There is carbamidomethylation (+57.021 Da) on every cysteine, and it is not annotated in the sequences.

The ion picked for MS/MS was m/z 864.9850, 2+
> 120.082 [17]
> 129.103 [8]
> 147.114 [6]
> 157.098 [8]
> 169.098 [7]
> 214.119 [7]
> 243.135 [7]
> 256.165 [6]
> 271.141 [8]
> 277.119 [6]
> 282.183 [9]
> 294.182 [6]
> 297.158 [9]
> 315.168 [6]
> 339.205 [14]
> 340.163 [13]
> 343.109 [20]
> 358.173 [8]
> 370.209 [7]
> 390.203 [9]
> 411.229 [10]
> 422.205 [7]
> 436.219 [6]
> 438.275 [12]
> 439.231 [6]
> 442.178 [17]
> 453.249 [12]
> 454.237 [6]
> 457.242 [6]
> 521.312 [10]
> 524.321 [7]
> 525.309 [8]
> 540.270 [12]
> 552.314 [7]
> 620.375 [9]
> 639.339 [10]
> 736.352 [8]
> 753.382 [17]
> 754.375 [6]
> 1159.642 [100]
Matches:
- VGVNSIPAIEEVNIFK	0.99
Modified residues: none
Intensity explained: 61%
Bonds covered: 9 of 15
Protein: Nascent polypeptide-associated complex subunit beta (At1g73230, Q9CAT7)
Organism: Arabidopsis thaliana
Peak identities: imm F (120.082) | a2 (129.103) | y1 (147.114) | b2 (157.098) | int(PA) (169.098) | int(VN) (214.119) | int(IE) (243.135) | b3 (256.165) | int(GVN) (271.141) | int(IPA) (282.183) | y2 (294.182) | int(NSI-H2O) (297.158) | int(NSI) (315.168) | int(GVNS) (358.173) | b4 (370.209) | b5-H2O (439.231) | b5 (457.242) | y4 (521.312) | int(PAIEE) (540.270) | b6-H2O (552.314) | y5 (620.375) | int(PAIEEV) (639.339) | y10 (1159.642)

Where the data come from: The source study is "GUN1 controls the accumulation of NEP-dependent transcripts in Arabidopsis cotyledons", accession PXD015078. The sample under study is from Arabidopsis thaliana. Recorded for this sample: strain: Col-0; genotype: wild type; material: seedlings (cotyledons); treatment: lincomycin; time: 6 days after sowing; extract: soluble protein fraction. Digestion was done with trypsin. Data acquired on Q Exactive.